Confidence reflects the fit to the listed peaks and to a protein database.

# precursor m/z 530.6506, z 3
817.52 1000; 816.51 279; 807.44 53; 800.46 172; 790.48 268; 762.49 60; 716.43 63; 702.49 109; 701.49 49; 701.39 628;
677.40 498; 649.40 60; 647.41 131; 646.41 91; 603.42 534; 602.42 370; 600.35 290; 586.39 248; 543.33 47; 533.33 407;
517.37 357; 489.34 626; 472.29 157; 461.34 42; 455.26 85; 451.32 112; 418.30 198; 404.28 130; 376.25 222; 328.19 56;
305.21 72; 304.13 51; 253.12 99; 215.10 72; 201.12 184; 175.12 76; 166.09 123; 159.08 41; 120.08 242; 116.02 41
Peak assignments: 175.12 -> y1 +R, 472.29 -> y4 +PSI, 543.33 -> y5 +A, 600.35 -> y6 +G, 701.39 -> y7 +T, 800.46 -> y8 +V, 418.30 -> b1 +(+304.21)-L, 517.37 -> b2 +V, 677.40 -> b3 +C(+57.02), 790.48 -> b4 +L, 455.26 -> y4-NH3, 649.40 -> a3, 762.49 -> a4, 305.21 -> tag ion
Leading candidate: (+304.21)-LVC(+57.02)LVTGAPSIR [99%]
Mass error: +0.3 ppm
Matched intensity: 36%
Bond coverage: 9 of 11
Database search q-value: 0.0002
Protein match: Aspartate--tRNA ligase, mitochondrial (Dars2, Q3KRD0)
Organism: Rattus norvegicus

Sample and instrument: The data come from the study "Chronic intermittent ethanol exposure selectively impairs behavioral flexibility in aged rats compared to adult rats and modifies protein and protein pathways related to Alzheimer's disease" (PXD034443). Sample source (organism): Rattus norvegicus. Experimental condition: material: hippocampus; time: young adult (8 weeks old at start); tmt mix: ethanol gavage and water gavage rats; fraction: 23. Digestion protease: trypsin. Analysis was carried out on Q Exactive HF.